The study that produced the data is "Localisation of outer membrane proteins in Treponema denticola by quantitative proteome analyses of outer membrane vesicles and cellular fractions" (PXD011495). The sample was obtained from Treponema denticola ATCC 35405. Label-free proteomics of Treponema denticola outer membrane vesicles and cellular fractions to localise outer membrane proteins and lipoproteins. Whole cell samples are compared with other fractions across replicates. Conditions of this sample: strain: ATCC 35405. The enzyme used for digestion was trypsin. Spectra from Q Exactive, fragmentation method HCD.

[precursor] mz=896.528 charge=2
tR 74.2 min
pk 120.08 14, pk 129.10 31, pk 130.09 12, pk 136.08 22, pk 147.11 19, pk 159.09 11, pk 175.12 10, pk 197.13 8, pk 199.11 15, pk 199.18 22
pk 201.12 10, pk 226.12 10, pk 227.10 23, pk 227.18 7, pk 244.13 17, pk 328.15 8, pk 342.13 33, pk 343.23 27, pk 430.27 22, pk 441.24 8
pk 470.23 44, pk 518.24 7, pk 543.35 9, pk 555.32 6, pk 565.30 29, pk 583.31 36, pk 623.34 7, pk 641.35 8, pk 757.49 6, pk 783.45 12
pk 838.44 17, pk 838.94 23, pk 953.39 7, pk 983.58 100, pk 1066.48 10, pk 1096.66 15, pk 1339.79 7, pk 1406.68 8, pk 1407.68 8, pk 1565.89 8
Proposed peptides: {"LLPEDKIPETILSPVK": 0.99}
Mods: none
Formula: C83H142N18O25
Calculated monoisotopic mass: 1791.0394 Da
Bond coverage: 9 of 15
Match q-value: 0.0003
From protein: Metalloprotease TldD/E C-terminal domain-containing protein (TDE_2405, Q73JL3)
Position in protein: 121-136
Taxon: Treponema denticola
Neutral mass: 1791.041 Da
Fragment ions: y1 = 147.11, y3 = 343.23, y4 = 430.27, y5 = 543.35, y7 = 757.49, y9 = 983.58, y10 = 1096.66, y12 = 1339.79, y14 = 1565.89, y14^2 = 783.45, b2 = 227.18, y1-H2O = 129.10, y1-NH3 = 130.09, a2 = 199.18, int. PET = 328.15, int. PED = 342.13, int. IPET = 441.24, int. PEDK = 470.23, int. PEDKI = 583.31, int. PETILS = 641.35